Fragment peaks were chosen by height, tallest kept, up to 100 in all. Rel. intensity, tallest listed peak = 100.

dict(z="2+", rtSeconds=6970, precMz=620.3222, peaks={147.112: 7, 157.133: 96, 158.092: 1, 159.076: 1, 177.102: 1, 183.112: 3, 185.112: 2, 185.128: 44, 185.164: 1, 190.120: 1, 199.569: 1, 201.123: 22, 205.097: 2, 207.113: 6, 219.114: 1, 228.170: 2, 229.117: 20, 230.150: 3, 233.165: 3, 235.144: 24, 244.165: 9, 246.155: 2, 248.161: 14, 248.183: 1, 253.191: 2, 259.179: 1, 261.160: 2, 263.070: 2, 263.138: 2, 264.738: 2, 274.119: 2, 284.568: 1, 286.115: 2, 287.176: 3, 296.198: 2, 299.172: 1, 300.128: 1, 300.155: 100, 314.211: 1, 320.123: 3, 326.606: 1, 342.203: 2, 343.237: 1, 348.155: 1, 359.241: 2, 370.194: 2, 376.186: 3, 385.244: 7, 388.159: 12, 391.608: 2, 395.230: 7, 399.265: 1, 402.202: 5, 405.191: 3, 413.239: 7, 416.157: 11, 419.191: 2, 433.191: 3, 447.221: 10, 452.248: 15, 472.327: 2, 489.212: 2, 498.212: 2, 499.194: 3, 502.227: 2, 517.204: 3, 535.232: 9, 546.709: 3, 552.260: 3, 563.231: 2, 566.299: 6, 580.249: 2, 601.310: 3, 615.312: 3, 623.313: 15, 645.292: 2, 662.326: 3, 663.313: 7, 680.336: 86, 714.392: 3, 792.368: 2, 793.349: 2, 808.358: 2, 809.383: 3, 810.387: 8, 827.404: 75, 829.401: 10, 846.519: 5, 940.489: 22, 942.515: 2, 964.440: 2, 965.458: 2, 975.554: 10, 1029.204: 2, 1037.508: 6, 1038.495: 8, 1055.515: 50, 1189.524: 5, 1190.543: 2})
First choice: AIDLFGGNGFTK
Match confidence: 0.99
Modifications: none
Formula: C57H86N14O17
Calculated mass: 1238.6295 Da
Share of listed intensity explained: 73%
Backbone bonds with an ion: 10 of 11
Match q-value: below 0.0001
Identified fragments: 147.112 = y_1, 248.161 = y_2, 395.230 = y_3, 452.248 = y_4, 566.299 = y_5, 623.313 = y_6, 680.336 = y_7, 827.404 = y_8, 940.489 = y_9, 1055.515 = y_10, 185.128 = b_2, 300.155 = b_3, 413.239 = b_4, 230.150 = y_2-H2O, 662.326 = y_7-H2O, 663.313 = y_7-NH3, 1037.508 = y_10-H2O, 1038.495 = y_10-NH3, 157.133 = a_2, 385.244 = a_4, 177.102 = internal-FG-CO, 201.123 = internal-ID-CO, 205.097 = internal-FG, 229.117 = internal-ID, 233.165 = internal-LF-CO, 261.160 = internal-LF, 286.115 = internal-GGNG, 342.203 = internal-IDL, 376.186 = internal-DLF

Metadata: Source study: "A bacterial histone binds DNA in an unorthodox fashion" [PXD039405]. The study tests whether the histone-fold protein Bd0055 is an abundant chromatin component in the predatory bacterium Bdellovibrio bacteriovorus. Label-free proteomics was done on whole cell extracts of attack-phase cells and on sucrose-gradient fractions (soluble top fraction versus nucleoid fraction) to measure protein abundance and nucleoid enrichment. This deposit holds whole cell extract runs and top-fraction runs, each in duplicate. Sample details: organism: Bdellovibrio bacteriovorus; material: cells; extract: whole cell extract; method: Q Exactive, HCD, 120 min gradient. Proteins were digested with trypsin. Precursors were fragmented using HCD.